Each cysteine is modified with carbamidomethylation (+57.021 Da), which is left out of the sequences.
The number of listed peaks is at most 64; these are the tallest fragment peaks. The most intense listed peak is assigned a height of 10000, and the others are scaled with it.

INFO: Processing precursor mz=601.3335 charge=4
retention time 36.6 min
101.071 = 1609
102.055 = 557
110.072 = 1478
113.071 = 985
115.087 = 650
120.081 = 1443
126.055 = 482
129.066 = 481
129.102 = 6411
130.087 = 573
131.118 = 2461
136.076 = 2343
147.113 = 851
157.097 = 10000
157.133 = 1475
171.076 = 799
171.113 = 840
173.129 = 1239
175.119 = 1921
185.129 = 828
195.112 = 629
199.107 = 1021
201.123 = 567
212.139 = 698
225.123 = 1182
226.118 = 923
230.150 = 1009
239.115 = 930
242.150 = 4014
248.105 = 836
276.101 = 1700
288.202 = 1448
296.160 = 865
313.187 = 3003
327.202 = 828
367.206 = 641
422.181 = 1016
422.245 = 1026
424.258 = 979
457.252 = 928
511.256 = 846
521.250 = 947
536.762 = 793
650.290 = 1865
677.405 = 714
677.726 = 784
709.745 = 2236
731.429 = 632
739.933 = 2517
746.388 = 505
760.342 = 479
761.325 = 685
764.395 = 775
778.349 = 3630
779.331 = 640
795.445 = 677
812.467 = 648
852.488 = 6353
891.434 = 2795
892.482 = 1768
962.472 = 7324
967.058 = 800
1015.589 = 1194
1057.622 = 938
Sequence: [+43.0058]-TMPPTKPQPPARPPPPVLPANR
Estimated confidence: 90%
From protein: Programmed cell death 6-interacting protein (PDCD6IP, Q8WUM4)
Position in protein: 746-767
Protein's organism: Homo sapiens
Measured neutral mass: 2401.305 Da
Stretches of unproven order: T1-M2, T5-K6, P7-Q8, P10-R12, P13-L18, P19-N21
Peak identities: 852.488 [y16 2+] | 739.933 [y14 2+] | 709.745 [y20 3+] | 175.119 [y1] | 276.101 [b2] | 101.071 [immonium Q] | 1015.589 [y19 2+] | 424.258 [int. PPTK] | 1057.622 [y10] | 457.252 [y4] | 296.160 [int. PPT] | 511.256 [b9 2+] | 248.105 [a2] | 327.202 [int. PTK] | 967.058 [y18 2+] | 795.445 [y15-NH3 2+]

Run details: The sample material stems from Homo sapiens. Recorded for this sample: strain: ZR-75-1; material: cultured breast cancer cells; health: breast carcinoma cell line; method: label-free LC-MS/MS, Q Exactive. The peptides come from proteins digested with trypsin. Peptides were fragmented with HCD.